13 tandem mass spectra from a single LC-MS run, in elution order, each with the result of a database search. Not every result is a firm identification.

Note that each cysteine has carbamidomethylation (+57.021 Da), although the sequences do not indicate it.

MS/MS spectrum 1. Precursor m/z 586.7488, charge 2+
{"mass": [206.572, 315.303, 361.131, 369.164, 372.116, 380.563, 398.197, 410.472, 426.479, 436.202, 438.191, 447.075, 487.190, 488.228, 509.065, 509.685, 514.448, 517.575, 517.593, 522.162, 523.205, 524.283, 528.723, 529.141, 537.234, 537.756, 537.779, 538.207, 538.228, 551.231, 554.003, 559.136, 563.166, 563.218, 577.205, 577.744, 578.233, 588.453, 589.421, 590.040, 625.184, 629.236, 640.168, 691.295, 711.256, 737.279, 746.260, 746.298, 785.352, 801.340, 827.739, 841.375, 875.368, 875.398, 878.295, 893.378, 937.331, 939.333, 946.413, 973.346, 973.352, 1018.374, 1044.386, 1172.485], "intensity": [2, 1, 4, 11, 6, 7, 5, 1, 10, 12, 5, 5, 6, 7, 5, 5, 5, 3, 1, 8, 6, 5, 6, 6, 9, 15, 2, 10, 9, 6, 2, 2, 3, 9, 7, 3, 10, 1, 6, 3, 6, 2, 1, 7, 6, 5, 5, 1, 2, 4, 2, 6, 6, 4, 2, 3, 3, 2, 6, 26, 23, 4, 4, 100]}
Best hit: KAPSAS[Phospho]DSDSK
Confidence: 0.65
Also possible: KAPS[Phospho]ASDSDSK (0.30)
The peaks do not settle the modification site.
What each peak is, assuming the first: y4+ = 436.202 | y9-H3PO4++ = 438.191 | b6-H3PO4+ = 524.283 | parent-H3PO4++ = 537.756 | y5+ = 551.231 | parent-H2O++ = 577.744 | parent-NH3++ = 578.233 | internal PSAS[Phospho]DS = 625.184 | y7-H3PO4+ = 691.295 | b7+ = 737.279 | b9-H3PO4+ = 841.375 | y9-H3PO4+ = 875.368 | b9+ = 939.333 | y10-H3PO4+ = 946.413 | y9+ = 973.352 | y10+ = 1044.386 | parent+ = 1172.485

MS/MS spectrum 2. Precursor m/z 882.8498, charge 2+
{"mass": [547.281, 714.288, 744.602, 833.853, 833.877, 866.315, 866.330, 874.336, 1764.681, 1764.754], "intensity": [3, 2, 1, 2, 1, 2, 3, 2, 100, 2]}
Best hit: TQSSSCERDS[Phospho]PSTSR
Confidence: 0.50
Also possible: other (0.50)
What each peak is: y5+ = 547.281 | y6+ = 714.288 | parent-H3PO4++ = 833.853 | parent-NH3++ = 874.336 | parent+ = 1764.681

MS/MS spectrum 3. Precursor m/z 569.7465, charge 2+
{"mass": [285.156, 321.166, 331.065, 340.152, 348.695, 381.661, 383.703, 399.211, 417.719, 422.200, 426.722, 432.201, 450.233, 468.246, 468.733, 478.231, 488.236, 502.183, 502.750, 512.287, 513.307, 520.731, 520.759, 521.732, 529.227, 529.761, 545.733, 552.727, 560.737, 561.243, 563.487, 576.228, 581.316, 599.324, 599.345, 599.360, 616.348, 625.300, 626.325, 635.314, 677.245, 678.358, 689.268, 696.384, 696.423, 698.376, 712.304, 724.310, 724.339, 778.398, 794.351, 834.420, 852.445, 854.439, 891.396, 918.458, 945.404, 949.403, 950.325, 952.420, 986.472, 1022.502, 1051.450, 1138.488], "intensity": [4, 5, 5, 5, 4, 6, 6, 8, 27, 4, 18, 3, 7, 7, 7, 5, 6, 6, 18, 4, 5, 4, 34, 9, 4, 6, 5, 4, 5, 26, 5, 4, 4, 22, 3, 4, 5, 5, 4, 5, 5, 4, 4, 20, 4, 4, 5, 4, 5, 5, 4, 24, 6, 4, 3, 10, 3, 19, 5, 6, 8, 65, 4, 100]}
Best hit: STSS[Phospho]PSLHSR
Confidence: 0.80
Also possible: STS[Phospho]SPSLHSR (0.15)
The peaks do not settle the modification site.
What each peak is, assuming the first: y6++ = 348.695 | y3+ = 399.211 | y8-H3PO4++ = 426.722 | y4+ = 512.287 | parent-H3PO4++ = 520.759 | b6-H3PO4+ = 529.227 | parent-H2O++ = 560.737 | parent-NH3++ = 561.243 | y5-H2O+ = 581.316 | y5+ = 599.324 | y6-H2O+ = 678.358 | y6+ = 696.384 | y8-H3PO4+ = 852.445 | y9+ = 1051.450 | parent+ = 1138.488

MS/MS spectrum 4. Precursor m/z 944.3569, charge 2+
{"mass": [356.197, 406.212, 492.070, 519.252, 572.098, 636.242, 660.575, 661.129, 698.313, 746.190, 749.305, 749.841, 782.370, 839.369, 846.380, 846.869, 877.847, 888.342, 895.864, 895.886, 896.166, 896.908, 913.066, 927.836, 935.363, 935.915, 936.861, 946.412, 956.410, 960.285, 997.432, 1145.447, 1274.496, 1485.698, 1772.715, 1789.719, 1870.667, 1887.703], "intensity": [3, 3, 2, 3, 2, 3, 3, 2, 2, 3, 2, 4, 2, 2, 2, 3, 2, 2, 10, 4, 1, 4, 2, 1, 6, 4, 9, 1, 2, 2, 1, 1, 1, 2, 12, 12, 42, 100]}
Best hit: QINYKEDS[Phospho]ESDGS[Phospho]QK
Confidence: 0.30
Also possible: QINYKEDSES[Phospho]DGS[Phospho]QK (0.20); QINYKEDS[Phospho]ES[Phospho]DGSQK (0.05); other (0.45)
The peaks do not settle the modification site.
What each peak is, assuming the first: b3+ = 356.197 | b4+ = 519.252 | y11-H3PO4++ = 636.242 | parent-H2O++ = 935.363 | b10+ = 1274.496 | parent+ = 1887.703

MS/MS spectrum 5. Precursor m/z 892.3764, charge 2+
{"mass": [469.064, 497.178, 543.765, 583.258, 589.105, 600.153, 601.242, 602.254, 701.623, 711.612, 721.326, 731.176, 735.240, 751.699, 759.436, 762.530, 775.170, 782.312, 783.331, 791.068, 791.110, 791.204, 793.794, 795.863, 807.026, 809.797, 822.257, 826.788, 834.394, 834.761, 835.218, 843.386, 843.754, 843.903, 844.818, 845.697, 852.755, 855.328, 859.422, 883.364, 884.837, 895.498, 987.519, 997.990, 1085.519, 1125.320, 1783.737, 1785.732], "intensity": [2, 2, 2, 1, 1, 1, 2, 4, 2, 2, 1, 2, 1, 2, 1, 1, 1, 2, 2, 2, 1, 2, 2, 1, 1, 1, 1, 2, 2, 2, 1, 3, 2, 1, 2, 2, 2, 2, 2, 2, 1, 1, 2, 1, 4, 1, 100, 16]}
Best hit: T[Phospho]EDSSVPETPDNERK
Confidence: 0.25
Also possible: TEDSS[Phospho]VPETPDNERK (0.20); TEDS[Phospho]SVPETPDNERK (0.15); other (0.40)
The peaks do not settle the modification site.
What each peak is, assuming the first: b5+ = 600.153 | b6-H3PO4+ = 601.242 | parent-H3PO4++ = 843.386 | y7+ = 859.422 | parent-H2O++ = 883.364 | y9+ = 1085.519 | parent+ = 1783.737

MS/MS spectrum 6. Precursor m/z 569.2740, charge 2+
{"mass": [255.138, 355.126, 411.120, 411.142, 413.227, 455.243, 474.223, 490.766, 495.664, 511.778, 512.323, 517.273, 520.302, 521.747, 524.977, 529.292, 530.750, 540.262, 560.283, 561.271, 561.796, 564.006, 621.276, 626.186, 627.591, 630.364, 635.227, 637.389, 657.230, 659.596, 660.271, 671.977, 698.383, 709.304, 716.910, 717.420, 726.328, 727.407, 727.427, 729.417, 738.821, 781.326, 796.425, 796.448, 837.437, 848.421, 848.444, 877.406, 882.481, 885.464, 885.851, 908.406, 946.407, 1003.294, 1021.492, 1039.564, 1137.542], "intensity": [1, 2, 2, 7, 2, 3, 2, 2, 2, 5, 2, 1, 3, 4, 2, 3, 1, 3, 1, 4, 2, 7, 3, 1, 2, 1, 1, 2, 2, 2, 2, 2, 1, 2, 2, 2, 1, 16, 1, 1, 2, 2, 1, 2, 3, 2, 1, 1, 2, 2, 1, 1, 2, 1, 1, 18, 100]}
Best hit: SRS[Phospho]PLLNDR
Confidence: 0.75
Also possible: S[Phospho]RSPLLNDR (0.15)
The peaks do not settle the modification site.
What each peak is, assuming the first: b3+ = 411.142 | y4+ = 517.273 | b5+ = 621.276 | y5+ = 630.364 | y6+ = 727.407 | y7-H3PO4+ = 796.425 | b8-NH3+ = 946.407 | parent+ = 1137.542

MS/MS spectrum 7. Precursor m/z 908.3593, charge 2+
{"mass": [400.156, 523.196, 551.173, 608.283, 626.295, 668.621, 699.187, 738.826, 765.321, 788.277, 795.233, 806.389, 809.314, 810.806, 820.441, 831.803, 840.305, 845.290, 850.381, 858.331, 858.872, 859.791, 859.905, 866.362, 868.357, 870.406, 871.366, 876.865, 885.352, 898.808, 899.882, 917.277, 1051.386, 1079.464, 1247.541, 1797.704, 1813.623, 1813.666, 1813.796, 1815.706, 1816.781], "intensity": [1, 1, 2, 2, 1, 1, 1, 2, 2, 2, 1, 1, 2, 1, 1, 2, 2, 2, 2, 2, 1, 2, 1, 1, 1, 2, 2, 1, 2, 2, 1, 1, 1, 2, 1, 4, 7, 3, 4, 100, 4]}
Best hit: TPMYGSQTPM[Oxidation]YGSGS[Phospho]R
Confidence: 0.35
Also possible: TPMYGSQTPM[Oxidation]YGS[Phospho]GSR (0.35); TPMYGSQT[Phospho]PM[Oxidation]YGSGSR (0.20); other (0.10)
The peaks do not settle the modification site.
What each peak is, assuming the first: y6-H3PO4+ = 608.283 | b7+ = 765.321 | y14++ = 809.314 | b8+ = 866.362 | y9+ = 1051.386 | parent+ = 1815.706

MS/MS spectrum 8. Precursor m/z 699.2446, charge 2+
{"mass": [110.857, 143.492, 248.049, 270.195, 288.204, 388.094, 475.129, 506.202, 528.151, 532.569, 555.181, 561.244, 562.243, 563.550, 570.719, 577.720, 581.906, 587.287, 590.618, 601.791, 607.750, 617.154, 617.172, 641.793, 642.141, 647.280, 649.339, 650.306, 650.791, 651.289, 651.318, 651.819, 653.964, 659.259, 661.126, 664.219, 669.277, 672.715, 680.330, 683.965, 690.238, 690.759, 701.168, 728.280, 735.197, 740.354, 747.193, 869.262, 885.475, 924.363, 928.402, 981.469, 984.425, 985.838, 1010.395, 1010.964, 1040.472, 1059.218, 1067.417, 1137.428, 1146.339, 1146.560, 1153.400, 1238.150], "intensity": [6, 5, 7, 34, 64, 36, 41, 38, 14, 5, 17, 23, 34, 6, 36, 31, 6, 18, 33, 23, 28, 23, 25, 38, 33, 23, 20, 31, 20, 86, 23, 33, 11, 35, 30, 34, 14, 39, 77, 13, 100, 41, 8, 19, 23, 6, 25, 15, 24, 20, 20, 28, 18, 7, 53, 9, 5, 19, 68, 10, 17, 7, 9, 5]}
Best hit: Y[Phospho]SGSY[Phospho]NDYLR
Confidence: 0.70
Also possible: YS[Phospho]GSY[Phospho]NDYLR (0.20)
The peaks do not settle the modification site.
What each peak is, assuming the first: y2+ = 288.204 | b3+ = 388.094 | b4+ = 475.129 | y9++ = 577.720 | y5+ = 680.330 | parent-H2O++ = 690.238 | y7+ = 1010.395 | y8+ = 1067.417 | y9-NH3+ = 1137.428

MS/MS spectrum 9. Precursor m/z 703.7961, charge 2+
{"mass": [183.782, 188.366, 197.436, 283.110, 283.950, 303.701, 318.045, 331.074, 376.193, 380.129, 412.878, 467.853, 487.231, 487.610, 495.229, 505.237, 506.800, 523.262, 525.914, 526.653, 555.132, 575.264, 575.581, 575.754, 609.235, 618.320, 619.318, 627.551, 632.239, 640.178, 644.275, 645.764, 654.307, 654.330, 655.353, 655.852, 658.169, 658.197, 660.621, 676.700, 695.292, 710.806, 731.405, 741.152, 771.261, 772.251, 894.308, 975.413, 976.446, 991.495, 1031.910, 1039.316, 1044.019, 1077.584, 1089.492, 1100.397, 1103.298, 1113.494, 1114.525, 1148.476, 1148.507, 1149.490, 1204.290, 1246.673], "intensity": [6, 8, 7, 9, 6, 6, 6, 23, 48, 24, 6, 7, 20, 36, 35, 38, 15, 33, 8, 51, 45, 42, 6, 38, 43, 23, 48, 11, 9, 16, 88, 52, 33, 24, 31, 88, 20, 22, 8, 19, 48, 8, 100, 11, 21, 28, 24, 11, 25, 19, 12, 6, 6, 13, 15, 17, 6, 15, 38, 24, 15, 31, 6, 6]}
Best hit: EESSY[Phospho]ILESNR
Confidence: 0.95
Also possible: none
What each peak is: y3+ = 376.193 | y4-H2O+ = 487.231 | y4+ = 505.237 | y5+ = 618.320 | b5-H2O+ = 658.169 | y6+ = 731.405 | b6-H2O+ = 771.261 | y9+ = 1148.507

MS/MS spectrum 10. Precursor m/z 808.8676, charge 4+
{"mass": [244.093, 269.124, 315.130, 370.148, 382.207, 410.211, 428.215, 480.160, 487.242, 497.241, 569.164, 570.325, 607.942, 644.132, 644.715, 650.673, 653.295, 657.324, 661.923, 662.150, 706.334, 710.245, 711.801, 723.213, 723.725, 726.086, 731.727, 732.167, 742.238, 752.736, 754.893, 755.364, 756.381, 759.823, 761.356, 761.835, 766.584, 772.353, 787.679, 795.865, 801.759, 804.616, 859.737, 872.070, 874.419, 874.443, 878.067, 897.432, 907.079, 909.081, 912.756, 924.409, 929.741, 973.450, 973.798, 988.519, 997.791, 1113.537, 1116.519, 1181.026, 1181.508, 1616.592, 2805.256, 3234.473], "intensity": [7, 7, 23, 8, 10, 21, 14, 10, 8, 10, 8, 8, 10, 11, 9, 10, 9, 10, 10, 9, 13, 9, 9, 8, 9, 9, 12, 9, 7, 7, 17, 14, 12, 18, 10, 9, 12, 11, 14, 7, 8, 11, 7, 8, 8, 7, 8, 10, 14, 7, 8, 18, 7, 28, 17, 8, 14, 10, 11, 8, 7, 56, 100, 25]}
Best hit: ENALSSGTLQEEQRT[Phospho]PPPGQDTQQFHEK
Confidence: 0.40
Also possible: ENALSSGT[Phospho]LQEEQRTPPPGQDTQQFHEK (0.05); ENALSS[Phospho]GTLQEEQRTPPPGQDTQQFHEK (0.05); other (0.50)
The peaks do not settle the modification site.
What each peak is, assuming the first: b2+ = 244.093 | b3+ = 315.130 | b4+ = 428.215 | b5-H2O+ = 497.241 | y12++ = 706.334 | parent-NH3++++ = 804.616 | y25+++ = 973.450 | y24+ = 2805.256

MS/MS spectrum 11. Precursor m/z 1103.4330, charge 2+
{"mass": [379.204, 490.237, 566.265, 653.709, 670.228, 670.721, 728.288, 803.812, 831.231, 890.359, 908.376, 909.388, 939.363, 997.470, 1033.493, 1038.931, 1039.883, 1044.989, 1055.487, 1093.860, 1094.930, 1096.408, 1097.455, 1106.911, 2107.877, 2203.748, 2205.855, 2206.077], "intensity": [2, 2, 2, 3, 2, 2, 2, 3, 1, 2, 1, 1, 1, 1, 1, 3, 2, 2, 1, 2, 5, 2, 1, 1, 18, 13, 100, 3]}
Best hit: HNSNITSS[Phospho]PLS[Phospho]GDENNMTK
Confidence: 0.30
Also possible: HNSNITS[Phospho]SPLS[Phospho]GDENNMTK (0.10); HNSNITS[Phospho]S[Phospho]PLSGDENNMTK (0.05); HNSNIT[Phospho]SSPLS[Phospho]GDENNMTK (0.05); other (0.50)
The peaks do not settle the modification site.
What each peak is, assuming the first: y3+ = 379.204 | b5+ = 566.265 | y8-H2O+ = 890.359 | y8+ = 908.376 | b10-H3PO4+ = 1033.493 | parent-NH3++ = 1094.930 | parent+ = 2205.855

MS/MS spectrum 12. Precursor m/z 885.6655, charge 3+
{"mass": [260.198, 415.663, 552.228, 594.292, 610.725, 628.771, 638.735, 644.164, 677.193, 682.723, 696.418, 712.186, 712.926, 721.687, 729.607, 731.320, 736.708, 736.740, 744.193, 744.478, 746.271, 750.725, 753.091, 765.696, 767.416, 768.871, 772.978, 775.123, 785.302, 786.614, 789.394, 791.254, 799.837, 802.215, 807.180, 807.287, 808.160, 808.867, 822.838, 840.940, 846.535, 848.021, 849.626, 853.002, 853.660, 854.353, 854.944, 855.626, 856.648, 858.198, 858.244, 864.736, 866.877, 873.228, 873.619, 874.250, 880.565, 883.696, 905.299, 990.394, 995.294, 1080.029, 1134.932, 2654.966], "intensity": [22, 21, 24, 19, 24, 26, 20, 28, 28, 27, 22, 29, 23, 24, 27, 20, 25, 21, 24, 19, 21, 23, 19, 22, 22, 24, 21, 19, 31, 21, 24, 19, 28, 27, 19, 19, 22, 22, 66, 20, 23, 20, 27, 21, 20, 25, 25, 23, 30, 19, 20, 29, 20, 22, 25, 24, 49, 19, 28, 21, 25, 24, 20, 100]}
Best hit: GFGDGY[Phospho]NGYGGGPGGGNFGGS[Phospho]PGYGGGR
Confidence: 0.40
Also possible: GFGDGY[Phospho]NGYGGGPGGGNFGGSPGY[Phospho]GGGR (0.15); other (0.45)
The peaks do not settle the modification site.
What each peak is, assuming the first: y8++ = 415.663 | b6+ = 677.193 | y18-H2O++ = 785.302 | b7+ = 791.254 | y19++ = 822.838 | parent-H3PO4+++ = 853.002 | parent+ = 2654.966

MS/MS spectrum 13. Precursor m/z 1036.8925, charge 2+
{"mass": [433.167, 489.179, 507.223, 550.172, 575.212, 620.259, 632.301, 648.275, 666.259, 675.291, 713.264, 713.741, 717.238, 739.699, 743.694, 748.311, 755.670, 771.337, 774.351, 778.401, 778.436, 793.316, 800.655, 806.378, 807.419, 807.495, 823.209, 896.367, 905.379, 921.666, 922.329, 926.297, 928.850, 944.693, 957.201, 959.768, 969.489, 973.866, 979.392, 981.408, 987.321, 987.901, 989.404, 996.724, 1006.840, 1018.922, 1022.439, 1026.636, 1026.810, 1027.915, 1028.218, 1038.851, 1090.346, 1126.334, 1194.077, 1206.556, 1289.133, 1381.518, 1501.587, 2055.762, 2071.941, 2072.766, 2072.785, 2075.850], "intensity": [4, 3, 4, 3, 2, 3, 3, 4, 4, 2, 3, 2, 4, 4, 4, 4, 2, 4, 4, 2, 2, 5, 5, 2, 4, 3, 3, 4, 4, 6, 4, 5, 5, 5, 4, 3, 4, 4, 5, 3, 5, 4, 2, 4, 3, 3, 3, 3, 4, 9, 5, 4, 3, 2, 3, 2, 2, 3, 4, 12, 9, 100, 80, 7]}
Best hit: QTGYGWICQECDS[Phospho]SSSK
Confidence: 0.25
Also possible: QTGYGWICQECDSSSS[Phospho]K (0.20); QTGYGWICQECDSSS[Phospho]SK (0.20); QTGYGWICQECDSS[Phospho]SSK (0.20)
The peaks do not settle the modification site.
What each peak is, assuming the first: b4-NH3+ = 433.167 | b5+ = 507.223 | y5+ = 575.212 | b6-H2O+ = 675.291 | b7+ = 806.378 | y15++ = 922.329 | parent-H3PO4++ = 987.901 | y9-NH3+ = 1090.346 | parent+ = 2072.766

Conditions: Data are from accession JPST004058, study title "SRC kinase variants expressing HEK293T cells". Organism of origin: Homo sapiens. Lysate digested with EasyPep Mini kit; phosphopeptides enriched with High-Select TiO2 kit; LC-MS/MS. The sample: strain: HEK293T; material: cell lysate; extract: TiO2 phosphopeptide enrichment. Protein digestion was performed with trypsin.